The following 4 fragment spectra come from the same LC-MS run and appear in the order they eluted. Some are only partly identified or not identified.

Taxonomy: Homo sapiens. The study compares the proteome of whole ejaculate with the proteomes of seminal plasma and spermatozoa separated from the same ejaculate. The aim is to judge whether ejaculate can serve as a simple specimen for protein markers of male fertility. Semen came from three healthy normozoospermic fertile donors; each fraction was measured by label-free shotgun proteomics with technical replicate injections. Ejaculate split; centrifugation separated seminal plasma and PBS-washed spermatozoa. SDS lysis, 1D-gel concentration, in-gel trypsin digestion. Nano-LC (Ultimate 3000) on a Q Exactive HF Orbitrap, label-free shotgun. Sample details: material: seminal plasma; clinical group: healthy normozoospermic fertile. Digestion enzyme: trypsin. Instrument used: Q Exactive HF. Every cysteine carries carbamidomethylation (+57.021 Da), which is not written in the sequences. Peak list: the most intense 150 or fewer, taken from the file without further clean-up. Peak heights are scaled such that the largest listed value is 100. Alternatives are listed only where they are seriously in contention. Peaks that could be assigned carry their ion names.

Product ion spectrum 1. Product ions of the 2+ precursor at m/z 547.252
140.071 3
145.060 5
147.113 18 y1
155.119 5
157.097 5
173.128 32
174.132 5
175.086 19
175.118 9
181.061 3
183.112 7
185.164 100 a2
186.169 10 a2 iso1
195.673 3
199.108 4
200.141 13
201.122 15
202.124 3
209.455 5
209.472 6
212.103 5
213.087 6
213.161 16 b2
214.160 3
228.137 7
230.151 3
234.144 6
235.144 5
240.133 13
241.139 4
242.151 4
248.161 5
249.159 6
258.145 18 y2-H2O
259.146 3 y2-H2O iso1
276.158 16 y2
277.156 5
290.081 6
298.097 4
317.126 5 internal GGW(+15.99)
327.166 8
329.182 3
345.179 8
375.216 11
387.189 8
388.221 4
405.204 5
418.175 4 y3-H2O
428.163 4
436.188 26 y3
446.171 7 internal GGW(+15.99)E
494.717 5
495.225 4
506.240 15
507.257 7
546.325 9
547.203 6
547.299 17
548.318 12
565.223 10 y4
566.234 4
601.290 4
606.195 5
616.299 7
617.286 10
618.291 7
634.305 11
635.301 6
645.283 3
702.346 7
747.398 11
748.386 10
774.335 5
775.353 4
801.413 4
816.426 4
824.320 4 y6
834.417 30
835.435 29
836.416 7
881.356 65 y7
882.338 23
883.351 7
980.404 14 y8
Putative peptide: IVGGW(+15.99)ECEK
Estimated probability: 0.75

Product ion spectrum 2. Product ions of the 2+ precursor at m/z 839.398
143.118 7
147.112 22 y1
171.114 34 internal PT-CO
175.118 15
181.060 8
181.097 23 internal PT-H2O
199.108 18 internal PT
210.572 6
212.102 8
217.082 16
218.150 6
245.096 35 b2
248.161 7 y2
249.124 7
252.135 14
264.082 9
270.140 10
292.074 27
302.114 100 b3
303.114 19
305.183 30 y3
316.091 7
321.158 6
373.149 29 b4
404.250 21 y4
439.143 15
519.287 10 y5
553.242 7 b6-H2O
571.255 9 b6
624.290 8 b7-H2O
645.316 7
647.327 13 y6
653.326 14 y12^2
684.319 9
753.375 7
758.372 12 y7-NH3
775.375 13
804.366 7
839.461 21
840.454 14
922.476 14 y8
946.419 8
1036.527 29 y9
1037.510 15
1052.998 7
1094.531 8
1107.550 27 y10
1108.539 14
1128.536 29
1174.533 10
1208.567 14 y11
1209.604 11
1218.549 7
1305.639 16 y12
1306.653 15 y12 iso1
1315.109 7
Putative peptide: FN(-17.03)GAPTANFQQDVGTK
Estimated probability: 0.75

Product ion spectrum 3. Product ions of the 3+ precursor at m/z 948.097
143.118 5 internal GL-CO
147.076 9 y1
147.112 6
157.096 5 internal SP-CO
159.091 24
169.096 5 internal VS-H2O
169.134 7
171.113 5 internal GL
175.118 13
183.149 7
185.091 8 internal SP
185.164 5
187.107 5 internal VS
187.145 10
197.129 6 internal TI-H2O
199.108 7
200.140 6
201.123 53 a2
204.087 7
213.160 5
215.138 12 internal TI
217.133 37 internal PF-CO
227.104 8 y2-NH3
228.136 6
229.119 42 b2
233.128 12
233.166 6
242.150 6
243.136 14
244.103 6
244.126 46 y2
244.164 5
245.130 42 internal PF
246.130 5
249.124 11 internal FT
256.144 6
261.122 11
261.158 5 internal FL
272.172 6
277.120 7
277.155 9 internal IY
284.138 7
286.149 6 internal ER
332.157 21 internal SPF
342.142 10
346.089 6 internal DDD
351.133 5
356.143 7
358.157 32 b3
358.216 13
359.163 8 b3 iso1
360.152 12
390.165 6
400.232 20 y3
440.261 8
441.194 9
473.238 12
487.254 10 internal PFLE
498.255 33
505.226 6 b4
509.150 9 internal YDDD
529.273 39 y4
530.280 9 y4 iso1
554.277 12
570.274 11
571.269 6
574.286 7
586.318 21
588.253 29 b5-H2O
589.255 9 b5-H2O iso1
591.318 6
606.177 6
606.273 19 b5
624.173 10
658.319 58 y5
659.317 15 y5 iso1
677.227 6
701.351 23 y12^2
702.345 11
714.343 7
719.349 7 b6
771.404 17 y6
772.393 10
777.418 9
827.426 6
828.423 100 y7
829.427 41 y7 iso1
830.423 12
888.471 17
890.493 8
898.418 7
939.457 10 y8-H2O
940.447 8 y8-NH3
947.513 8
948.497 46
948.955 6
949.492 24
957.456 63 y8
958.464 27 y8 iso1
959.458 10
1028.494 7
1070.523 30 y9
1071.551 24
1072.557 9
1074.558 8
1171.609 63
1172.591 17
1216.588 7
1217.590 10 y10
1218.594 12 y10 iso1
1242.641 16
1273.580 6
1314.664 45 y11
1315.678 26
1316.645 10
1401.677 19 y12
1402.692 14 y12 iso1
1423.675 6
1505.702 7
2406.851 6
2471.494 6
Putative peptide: DLEFTIYDDDDVSPFLEGLEERPQ
Estimated probability: 0.99
Intensity explained: 57%
Termini: one end was not made by the enzyme

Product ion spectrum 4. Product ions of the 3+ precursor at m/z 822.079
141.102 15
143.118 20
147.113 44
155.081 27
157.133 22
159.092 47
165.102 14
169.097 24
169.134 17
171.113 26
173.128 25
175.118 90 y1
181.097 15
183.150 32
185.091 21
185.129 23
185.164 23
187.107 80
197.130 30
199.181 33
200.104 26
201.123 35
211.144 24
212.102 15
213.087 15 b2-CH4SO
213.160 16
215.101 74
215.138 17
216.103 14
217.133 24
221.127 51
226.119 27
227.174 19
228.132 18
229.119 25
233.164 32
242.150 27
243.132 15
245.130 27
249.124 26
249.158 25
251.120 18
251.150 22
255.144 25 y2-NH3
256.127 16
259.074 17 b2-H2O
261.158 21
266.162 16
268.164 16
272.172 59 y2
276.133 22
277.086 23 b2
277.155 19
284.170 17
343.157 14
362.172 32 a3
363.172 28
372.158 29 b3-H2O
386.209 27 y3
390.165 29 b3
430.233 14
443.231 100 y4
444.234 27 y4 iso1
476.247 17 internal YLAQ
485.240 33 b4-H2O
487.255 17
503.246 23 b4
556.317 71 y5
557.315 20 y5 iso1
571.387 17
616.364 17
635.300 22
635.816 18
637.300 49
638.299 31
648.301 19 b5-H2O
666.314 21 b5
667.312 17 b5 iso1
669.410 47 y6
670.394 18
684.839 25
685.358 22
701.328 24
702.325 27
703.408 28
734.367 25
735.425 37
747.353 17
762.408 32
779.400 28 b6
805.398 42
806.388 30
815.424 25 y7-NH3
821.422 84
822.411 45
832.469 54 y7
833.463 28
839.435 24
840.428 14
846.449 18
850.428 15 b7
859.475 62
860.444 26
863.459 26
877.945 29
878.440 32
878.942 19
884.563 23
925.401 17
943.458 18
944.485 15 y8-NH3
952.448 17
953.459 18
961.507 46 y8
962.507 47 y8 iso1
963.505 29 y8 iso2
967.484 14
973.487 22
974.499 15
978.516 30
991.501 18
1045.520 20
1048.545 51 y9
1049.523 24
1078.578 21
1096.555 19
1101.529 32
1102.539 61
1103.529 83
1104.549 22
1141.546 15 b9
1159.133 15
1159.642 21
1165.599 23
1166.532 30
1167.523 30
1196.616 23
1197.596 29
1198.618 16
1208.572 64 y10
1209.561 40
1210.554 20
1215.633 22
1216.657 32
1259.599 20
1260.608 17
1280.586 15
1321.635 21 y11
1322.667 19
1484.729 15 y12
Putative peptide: EM(+15.99)LIYLAQYLCSEYLLGNPR isolated at M+2
Estimated probability: 0.98
Intensity explained: 28%